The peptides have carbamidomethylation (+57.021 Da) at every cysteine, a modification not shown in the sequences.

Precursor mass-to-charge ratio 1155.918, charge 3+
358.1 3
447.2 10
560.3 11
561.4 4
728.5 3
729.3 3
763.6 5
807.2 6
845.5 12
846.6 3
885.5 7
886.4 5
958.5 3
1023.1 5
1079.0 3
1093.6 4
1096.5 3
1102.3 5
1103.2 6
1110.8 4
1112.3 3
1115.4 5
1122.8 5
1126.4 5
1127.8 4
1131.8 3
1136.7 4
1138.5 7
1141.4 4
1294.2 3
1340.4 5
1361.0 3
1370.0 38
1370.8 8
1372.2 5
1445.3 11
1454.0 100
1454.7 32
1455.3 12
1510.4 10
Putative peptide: (pyro)-QTYALPAPPDLSGGAGTSSVSGPQGDILPVSNSTLK (good, 90%)
Chemical formula: C151H241N39O54 | Calculated monoisotopic mass: 3464.7311 Da | Explained intensity: 58% | Bonds covered: 8 of 35 | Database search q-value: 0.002 | From protein: Endolytic peptidoglycan transglycosylase RlpA (rlpA, Q8XBQ1) | Position in protein: 190-225 | Observed mass: 3464.732 Da | Order taken from the database: Q1-A4, P6-A7, P8-S12, G13-S21, G22-Q24, G25-I27, P29-K36
Fragment assignments: 845.5 (y8), 958.5 (y9), 763.6 (y15++), 1115.4 (y24++), 1370.0 (y29++), 1454.0 (y31++), 1510.4 (y32++), 447.2 (b4), 560.3 (b5), 728.5 (b7), 1112.3 (b24++), 358.1 (b3-H2O), 1103.2 (b24-H2O++), 561.4 (b5 13C), 846.6 (y8 13C)

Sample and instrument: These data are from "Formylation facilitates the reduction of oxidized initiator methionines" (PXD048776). The sample was taken from Escherichia coli. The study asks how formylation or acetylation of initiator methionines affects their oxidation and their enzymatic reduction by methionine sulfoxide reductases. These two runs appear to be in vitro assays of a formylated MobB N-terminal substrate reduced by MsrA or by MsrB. Peptides were generated by digestion with trypsin. Frag. method: CID. Fragment m/z values are accurate only to about 0.5.